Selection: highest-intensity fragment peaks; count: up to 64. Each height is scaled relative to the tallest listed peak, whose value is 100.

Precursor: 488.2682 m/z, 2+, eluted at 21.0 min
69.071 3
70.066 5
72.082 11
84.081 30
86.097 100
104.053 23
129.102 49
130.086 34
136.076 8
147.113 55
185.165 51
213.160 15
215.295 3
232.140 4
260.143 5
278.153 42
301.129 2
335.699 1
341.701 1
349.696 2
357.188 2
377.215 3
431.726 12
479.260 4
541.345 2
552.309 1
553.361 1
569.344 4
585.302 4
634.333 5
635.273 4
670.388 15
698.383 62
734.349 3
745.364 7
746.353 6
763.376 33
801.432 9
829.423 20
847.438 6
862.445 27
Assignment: IVERAEMK
Chance of being right: 99%
Alternative assignments: nothing close
Calculated mass: 974.5219 Da; Source protein: SWI/SNF-related matrix-associated actin-dependent regulator of chromatin subfamily A member 5 (Smarca5, Q91ZW3); Position in protein: 616-623; Species: Mus musculus; Precursor neutral mass: 974.522 Da; Residues whose order the peaks leave open: R4-A5
Peak identities:
69.071 3 ?
70.066 5 ?
72.082 11 Imm-V
84.081 30 Imm-K-NH3
86.097 100 Imm-L/I
104.053 23 Imm-M
129.102 49 y1-H2O
130.086 34 y1-NH3
136.076 8 ?
147.113 55 y1
185.165 51 a2
213.160 15 b2
215.295 3 ?
232.140 4 ?
260.143 5 y2-H2O
278.153 42 y2
301.129 2 ?
335.699 1 ?
341.701 1 ?
349.696 2 b6++
357.188 2 internal-ERA
377.215 3 ?
431.726 12 y7++
479.260 4 prec-H2O++
541.345 2 a5
552.309 1 b5-NH3
553.361 1 ?
569.344 4 b5
585.302 4 ?
634.333 5 y5
635.273 4 ?
670.388 15 a6
698.383 62 b6
734.349 3 ?
745.364 7 y6-H2O
746.353 6 y6-NH3
763.376 33 y6
801.432 9 a7
829.423 20 b7
847.438 6 ?
862.445 27 y7

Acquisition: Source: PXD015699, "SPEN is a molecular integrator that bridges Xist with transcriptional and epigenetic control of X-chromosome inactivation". Sample: Mus musculus. Recorded for this sample: material: nuclear extract; extract: GFP-trap immunoprecipitate. Proteolysis was carried out with trypsin. Tandem mass spectra were obtained on Q Exactive HF-X by means of HCD fragmentation.